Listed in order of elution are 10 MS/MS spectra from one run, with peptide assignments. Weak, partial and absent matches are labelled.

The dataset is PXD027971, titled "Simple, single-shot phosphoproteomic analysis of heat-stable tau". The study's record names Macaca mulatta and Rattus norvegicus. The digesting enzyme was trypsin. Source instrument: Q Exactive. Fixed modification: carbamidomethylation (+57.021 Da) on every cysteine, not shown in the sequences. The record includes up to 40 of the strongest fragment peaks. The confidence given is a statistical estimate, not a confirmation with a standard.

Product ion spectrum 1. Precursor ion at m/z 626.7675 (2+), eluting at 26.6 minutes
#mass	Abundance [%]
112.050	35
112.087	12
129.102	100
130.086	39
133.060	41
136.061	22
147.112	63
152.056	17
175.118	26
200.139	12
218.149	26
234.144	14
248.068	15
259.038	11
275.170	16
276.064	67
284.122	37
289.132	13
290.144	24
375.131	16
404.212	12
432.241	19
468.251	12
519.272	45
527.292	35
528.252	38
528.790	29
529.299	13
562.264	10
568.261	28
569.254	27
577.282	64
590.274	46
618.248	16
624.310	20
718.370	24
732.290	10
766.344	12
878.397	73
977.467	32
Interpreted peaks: 129.10: y1-H2O, 878.40: y8, 276.06: b2, 147.11: y1, 590.27: y6, 130.09: y1-NH3, 977.47: y9, 569.25: y10++, 218.15: y2, 718.37: y7, 275.17: y3, 618.25: p-NH3++, 375.13: b3, 248.07: a2, 289.13: int(CK), 404.21: y4, 200.14: y2-H2O
Best match: DCVCKGEEGAK, probability 0.99
Modified residues: only the fixed ones
Precursor error: -1.5 ppm
Bond coverage: 9 of 10
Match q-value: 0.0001
Taxon: Rattus norvegicus
Measured neutral mass: 1251.520 Da

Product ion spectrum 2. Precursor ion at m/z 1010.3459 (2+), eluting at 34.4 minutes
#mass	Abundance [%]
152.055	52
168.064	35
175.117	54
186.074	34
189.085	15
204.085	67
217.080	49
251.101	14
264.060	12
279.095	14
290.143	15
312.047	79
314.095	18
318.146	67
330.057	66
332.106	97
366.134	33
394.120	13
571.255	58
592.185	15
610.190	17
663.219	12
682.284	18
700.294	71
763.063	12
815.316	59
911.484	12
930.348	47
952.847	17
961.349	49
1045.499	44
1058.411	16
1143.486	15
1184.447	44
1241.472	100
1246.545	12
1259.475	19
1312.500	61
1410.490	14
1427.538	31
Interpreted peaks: 1241.47: y12-H3PO4, 332.11: b3, 700.29: y6, 1312.50: y13-H3PO4, 815.32: y7, 571.26: y5, 175.12: y1, 961.35: p-H3PO4++, 217.08: b2, 930.35: y8, 1184.45: y11-H3PO4, 1427.54: y14-H3PO4, 682.28: y6-H2O, 314.10: b3-H2O, 610.19: b5, 1058.41: y9, 290.14: y2, 592.19: b5-H2O, 189.09: a2, 251.10: int(DY-CO), 279.10: int(DY), 1410.49: y13, 394.12: int(DYD), 663.22: b6-H2O
Best match: SEDYDAGGS[Phospho]QDDEGSHDR, probability 0.99
Modified residues: phosphorylation on S9
Precursor error: +0.5 ppm
Bond coverage: 10 of 17
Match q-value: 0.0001
Measured neutral mass: 2018.677 Da

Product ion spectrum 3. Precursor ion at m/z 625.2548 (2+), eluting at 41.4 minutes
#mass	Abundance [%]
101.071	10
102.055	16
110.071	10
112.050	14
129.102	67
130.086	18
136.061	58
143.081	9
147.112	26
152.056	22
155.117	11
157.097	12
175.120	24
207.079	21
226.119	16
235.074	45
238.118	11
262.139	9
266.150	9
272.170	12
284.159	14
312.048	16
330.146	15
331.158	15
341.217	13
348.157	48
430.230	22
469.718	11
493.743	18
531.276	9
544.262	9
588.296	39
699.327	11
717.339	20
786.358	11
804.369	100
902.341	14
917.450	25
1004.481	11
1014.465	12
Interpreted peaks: 804.37: y8-H3PO4, 129.10: y1-H2O, 348.16: b3, 235.07: b2, 588.30: y6-H3PO4, 147.11: y1, 917.45: y9-H3PO4, 430.23: y4-H3PO4, 207.08: a2, 717.34: y7-H3PO4, 130.09: y1-NH3, 102.06: imm(E), 330.15: b3-H2O, 331.16: y3-H3PO4, 902.34: y8, 284.16: b3-CH4SO, 1004.48: y10-H3PO4, 262.14: y2, 531.28: y5-H3PO4
Best match: M[Oxidation]SISEGTVS[Phospho]DK, probability 0.95
Modified residues: oxidation on M1 and phosphorylation on S9
Precursor error: +0.4 ppm
Bond coverage: 4 of 10
Measured neutral mass: 1248.495 Da

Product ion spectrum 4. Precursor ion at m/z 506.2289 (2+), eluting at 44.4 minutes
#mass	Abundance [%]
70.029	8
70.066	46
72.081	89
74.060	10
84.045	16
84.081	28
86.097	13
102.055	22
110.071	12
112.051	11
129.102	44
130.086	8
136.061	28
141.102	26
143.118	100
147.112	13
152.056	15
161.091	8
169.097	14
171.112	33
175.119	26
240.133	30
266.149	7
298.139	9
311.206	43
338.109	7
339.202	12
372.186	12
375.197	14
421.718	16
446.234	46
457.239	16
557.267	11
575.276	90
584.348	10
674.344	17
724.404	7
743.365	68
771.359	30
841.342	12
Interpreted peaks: 143.12: a2, 575.28: y5, 72.08: imm(V), 743.37: y7-H3PO4, 446.23: y4, 171.11: b2, 240.13: b3-H3PO4, 175.12: y1, 102.06: imm(E), 674.34: y6, 457.24: p-H3PO4++, 84.05: imm(E-H2O), 421.72: y8-H3PO4++, 375.20: y3, 372.19: y7-H3PO4++, 339.20: b4-H3PO4, 841.34: y7, 557.27: y5-H2O, 338.11: b3
Best match: AVS[Phospho]VEAAER, probability 0.99
Modified residues: phosphorylation on S3
Precursor error: -0.1 ppm
Bond coverage: 6 of 8
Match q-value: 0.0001
Measured neutral mass: 1010.443 Da

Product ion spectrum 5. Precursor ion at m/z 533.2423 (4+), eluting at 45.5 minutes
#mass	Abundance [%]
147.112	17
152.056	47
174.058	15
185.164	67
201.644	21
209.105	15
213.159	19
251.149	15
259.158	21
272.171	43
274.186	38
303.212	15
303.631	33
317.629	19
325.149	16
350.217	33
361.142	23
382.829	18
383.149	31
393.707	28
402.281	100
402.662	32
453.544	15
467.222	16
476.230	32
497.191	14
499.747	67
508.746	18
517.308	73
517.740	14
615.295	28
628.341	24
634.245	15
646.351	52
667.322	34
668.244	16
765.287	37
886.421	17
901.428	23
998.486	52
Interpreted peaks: 402.28: y3, 517.31: y4, 185.16: a2, 499.75: y9-H3PO4++, 646.35: y5, 998.49: y9-H3PO4, 350.22: b3, 393.71: y7-H3PO4++, 628.34: y5-H2O, 901.43: y8-H3PO4, 259.16: y4++, 201.64: y3++, 213.16: b2, 508.75: p-H3PO4++++, 147.11: y1, 467.22: b8++, 303.21: y2, 251.15: int(LH), 517.74: b9++, 497.19: int(HAQC)
Best match: VLHAQCHSTPDS[Phospho]AEDVRK, probability 0.99
Modified residues: phosphorylation on S12
Precursor error: +1.9 ppm
Bond coverage: 9 of 17
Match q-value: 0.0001
Taxon: Rattus norvegicus
Measured neutral mass: 2128.940 Da

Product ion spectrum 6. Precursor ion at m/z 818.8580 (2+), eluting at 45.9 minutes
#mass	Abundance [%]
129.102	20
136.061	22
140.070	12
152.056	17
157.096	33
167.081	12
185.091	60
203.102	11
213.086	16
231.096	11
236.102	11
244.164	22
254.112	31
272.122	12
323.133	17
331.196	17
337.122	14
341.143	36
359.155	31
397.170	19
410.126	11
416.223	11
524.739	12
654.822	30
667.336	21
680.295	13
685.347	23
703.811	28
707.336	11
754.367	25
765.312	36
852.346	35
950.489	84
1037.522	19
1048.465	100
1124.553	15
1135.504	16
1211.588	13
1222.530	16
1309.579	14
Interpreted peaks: 1048.47: y9, 950.49: y9-H3PO4, 185.09: int(PS), 852.35: y7, 157.10: int(PS-CO), 359.16: int(PSSS), 254.11: int(PSS-H2O), 654.82: y13-H3PO4++, 703.81: y13++, 754.37: y7-H3PO4, 685.35: y6, 244.16: y2, 667.34: y6-H2O, 129.10: y1-H2O, 1037.52: y10-H3PO4, 397.17: b4-H2O, 331.20: y3, 1222.53: y11, 1135.50: y10, 213.09: b2-H2O, 1124.55: y11-H3PO4, 1211.59: y12-H3PO4, 524.74: y9++, 167.08: int(PS-H2O), 272.12: int(PSS), 203.10: a2, 231.10: b2
Best match: ETPSSSPVS[Phospho]PQESPK, probability 0.55; or ETPSSSPVSPQES[Phospho]PK, probability 0.45
The site of the modification is ambiguous.
Measured neutral mass: 1635.701 Da

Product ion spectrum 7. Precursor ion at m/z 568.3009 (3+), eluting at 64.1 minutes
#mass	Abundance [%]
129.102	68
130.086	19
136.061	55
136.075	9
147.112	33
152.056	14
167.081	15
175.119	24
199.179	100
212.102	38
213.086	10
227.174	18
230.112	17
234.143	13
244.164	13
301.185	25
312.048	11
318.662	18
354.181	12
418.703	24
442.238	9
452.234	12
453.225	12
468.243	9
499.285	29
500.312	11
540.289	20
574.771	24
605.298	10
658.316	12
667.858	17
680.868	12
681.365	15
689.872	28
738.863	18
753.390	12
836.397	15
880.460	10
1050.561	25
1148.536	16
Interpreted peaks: 199.18: a2, 129.10: y1-H2O, 212.10: int(GTA-H2O), 147.11: y1, 499.29: y5, 689.87: y14-H3PO4++, 1050.56: y10-H3PO4, 301.19: y3, 574.77: y10++, 130.09: y1-NH3, 738.86: y14++, 227.17: b2, 230.11: int(GTA), 1148.54: y10, 244.16: y2
Best match: LIGTAVPQRTS[Phospho]PTGPK, probability 0.80; or LIGTAVPQRT[Phospho]SPTGPK, probability 0.05
The site of the modification is ambiguous.
Measured neutral mass: 1701.881 Da

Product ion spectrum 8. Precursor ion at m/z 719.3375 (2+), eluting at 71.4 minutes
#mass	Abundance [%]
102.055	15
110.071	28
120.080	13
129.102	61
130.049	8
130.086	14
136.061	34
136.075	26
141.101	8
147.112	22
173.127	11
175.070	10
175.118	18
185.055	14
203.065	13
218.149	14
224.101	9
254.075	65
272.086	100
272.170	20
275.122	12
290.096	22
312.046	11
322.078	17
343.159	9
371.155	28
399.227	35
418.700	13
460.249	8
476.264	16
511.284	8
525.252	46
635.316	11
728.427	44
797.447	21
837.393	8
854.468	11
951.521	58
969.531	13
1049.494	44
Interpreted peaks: 272.09: b3-H2O, 129.10: y1-H2O, 951.52: y10-H3PO4, 525.25: y10++, 1049.49: y10, 728.43: y7, 399.23: y8-H3PO4++, 371.16: b4-H2O, 290.10: b3, 147.11: y1, 797.45: y8-H3PO4, 322.08: int(PGS[Phospho]), 476.26: y10-H3PO4++, 185.06: b2-H2O, 218.15: y2, 130.09: y1-NH3, 203.07: b2, 854.47: y9-H3PO4, 175.07: a2, 511.28: int(PSNIV)
Best match: DSSVPGS[Phospho]PSNIVAK, probability 0.99
Modified residues: phosphorylation on S7
Precursor error: +3.9 ppm
Bond coverage: 6 of 13
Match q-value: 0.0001
Taxon: Rattus norvegicus
Measured neutral mass: 1436.660 Da

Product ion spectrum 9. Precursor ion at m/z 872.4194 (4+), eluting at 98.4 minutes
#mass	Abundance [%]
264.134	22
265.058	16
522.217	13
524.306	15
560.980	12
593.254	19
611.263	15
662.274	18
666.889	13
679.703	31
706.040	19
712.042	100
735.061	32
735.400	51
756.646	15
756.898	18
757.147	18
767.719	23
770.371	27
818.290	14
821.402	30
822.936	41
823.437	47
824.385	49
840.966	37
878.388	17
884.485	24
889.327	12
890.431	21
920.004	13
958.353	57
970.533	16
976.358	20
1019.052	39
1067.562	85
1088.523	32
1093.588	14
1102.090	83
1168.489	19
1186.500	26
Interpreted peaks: 1102.09: y22-H3PO4++, 958.35: b9-H2O, 1019.05: y20++, 840.97: y16++, 1088.52: b11-H3PO4, 679.70: y20+++, 1186.50: b11, 884.49: y17++, 767.72: y22+++, 976.36: b9, 1168.49: b11-H2O, 878.39: b9-H3PO4, 970.53: y19++, 265.06: int(PS[Phospho]), 524.31: y10++, 611.26: int(PPEEAS), 818.29: b7, 666.89: y13++, 920.00: y18++, 889.33: b8, 560.98: y16+++
Best match: TPS[Phospho]PPEEASPLPS[Phospho]PTASPNHTLAPASPAPVRPR, probability 0.60; or T[Phospho]PSPPEEASPLPS[Phospho]PTASPNHTLAPASPAPVRPR, probability 0.25
The site of the modification is ambiguous.
Measured neutral mass: 3485.648 Da

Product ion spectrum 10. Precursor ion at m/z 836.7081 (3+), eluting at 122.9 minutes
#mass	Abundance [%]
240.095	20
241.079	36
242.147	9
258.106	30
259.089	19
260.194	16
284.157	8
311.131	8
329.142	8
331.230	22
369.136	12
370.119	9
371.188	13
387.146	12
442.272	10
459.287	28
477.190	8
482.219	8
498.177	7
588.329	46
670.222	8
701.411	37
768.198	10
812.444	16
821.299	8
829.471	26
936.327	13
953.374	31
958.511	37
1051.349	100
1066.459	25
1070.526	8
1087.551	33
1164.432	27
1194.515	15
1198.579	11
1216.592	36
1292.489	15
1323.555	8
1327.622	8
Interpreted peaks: 1051.35: b10, 588.33: y5, 701.41: y6, 958.51: y8, 1216.59: y10, 241.08: int(EE-H2O), 1087.55: y9, 953.37: b10-H3PO4, 258.11: int(QE), 459.29: y4, 1164.43: b11, 829.47: y7, 1066.46: b11-H3PO4, 331.23: y3, 240.10: int(QE-H2O), 259.09: int(EE), 812.44: y7-NH3, 260.19: y2, 1292.49: b12, 1194.52: b12-H3PO4, 936.33: b9, 371.19: int(LQE), 369.14: int(QEE-H2O), 387.15: int(QEE), 1198.58: y10-H2O, 242.15: int(LQ), 821.30: b8, 311.13: int(EQA-H2O), 329.14: int(EQA), 1327.62: y11-NH3, 1070.53: y9-NH3, 284.16: b3, 1323.56: b13-H3PO4
Best match: VPSPGS[Phospho]SEDDLQEEEQLEQAIK, probability 0.40; or VPSPGSS[Phospho]EDDLQEEEQLEQAIK, probability 0.30; or VPS[Phospho]PGSSEDDLQEEEQLEQAIK, probability 0.25
The site of the modification is ambiguous.
Taxon: Rattus norvegicus
Measured neutral mass: 2507.102 Da